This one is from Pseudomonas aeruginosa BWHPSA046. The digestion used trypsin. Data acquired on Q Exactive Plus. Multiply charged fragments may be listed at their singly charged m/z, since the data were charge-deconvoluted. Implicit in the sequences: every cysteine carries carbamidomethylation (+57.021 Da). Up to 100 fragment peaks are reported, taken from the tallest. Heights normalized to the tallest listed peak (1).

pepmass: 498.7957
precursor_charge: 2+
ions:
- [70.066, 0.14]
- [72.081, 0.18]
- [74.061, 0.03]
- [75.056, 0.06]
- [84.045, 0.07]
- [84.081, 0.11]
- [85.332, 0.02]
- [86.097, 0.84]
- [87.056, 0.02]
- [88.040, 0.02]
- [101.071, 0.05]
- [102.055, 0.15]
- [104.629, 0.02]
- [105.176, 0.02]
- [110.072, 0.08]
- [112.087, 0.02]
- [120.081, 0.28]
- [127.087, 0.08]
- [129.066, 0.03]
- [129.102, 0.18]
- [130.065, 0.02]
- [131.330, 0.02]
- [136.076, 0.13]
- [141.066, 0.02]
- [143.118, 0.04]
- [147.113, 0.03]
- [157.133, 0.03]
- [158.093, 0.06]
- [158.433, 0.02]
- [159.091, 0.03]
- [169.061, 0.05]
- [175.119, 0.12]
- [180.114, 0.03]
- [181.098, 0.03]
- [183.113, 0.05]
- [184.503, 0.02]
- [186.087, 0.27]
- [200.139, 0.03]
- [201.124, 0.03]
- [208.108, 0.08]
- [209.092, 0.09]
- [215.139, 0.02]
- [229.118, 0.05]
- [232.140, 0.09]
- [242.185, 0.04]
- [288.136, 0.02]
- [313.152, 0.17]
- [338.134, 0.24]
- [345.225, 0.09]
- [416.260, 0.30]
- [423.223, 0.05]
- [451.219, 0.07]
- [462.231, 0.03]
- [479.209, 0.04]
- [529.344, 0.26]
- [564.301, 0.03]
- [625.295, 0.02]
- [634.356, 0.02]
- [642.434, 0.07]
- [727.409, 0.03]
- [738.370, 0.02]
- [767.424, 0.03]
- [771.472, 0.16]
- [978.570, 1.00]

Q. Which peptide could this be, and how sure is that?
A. QPELLALGR
Reliability: 0.99

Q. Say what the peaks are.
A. 175.12 (y1+) | 232.14 (y2+) | 345.23 (y3+) | 416.26 (y4+) | 529.34 (y5+) | 642.43 (y6+) | 771.47 (y7+) | 158.09 (y1-NH3+) | 208.11 (b2-H2O+) | 209.09 (b2-NH3+) | 338.13 (b3-NH3+) | 451.22 (b4-NH3+) | 564.30 (b5-NH3+) | 634.36 (b6-H2O+) | 101.07 (a1+) | 70.07 (Imm-P) | 84.05 (Imm-E-H2O) | 86.10 (Imm-L/I) | 102.06 (Imm-E) | 112.09 (Imm-R-NH3)